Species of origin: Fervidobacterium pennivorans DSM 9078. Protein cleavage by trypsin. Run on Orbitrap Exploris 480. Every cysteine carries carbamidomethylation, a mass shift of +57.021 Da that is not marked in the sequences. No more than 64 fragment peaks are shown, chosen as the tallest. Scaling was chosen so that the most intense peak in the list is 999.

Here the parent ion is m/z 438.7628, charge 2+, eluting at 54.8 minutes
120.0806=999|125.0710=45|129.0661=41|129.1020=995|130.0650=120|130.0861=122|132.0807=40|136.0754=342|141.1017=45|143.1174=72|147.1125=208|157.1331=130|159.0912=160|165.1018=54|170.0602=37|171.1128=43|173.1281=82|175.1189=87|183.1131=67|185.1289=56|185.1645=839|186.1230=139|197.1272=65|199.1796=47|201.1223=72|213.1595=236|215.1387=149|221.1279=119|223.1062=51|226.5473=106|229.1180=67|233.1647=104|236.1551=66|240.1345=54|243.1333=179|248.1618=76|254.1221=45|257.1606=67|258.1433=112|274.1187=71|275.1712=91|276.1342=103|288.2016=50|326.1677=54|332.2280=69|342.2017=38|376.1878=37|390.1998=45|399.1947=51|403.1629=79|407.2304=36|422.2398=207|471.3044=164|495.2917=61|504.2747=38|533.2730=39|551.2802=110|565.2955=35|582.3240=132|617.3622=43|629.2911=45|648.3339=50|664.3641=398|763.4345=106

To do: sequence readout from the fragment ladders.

The 2+ precursor at m/z 438.7628 corresponds to a neutral mass of 875.511 Da.

From the C-terminus, the y series, with water plus one proton (19.018) as its origin:
y1 147.1125: +128.0947 = K
y2 275.1712: +128.0587 = Q
y3 422.2398: +147.0686 = F
y4 551.2802: +129.0404 = E
y5 664.3641: +113.0839 = L/I
y6 763.4345: +99.0704 = V
End of the y ladder to MH+: 113.08 = L/I

Match: LVLEFQK, calculated mass 875.512 Da. Note that the steps do not separate L from I.

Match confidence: 99%
Peak annotations: 147.1125 is y1+, 275.1712 is y2+, 422.2398 is y3+, 551.2802 is y4+, 664.3641 is y5+, 763.4345 is y6+, 213.1595 is b2+, 129.1020 is y1-H2O+, 130.0861 is y1-NH3+, 257.1606 is y2-H2O+, 258.1433 is y2-NH3+, 533.2730 is y4-H2O+, 185.1645 is a2+, 215.1387 is int. LE-CO, 243.1333 is int. LE, 276.1342 is int. FQ, 342.2017 is int. VLE, 390.1998 is int. LEF, 120.0806 is imm(F)
Likely co-fragmented peptide: LKIDFLSYGKK/3 at m/z 437.93, with 332.2280 is y3+, 495.2917 is y4+, 582.3240 is y5+, 617.3622 is b5+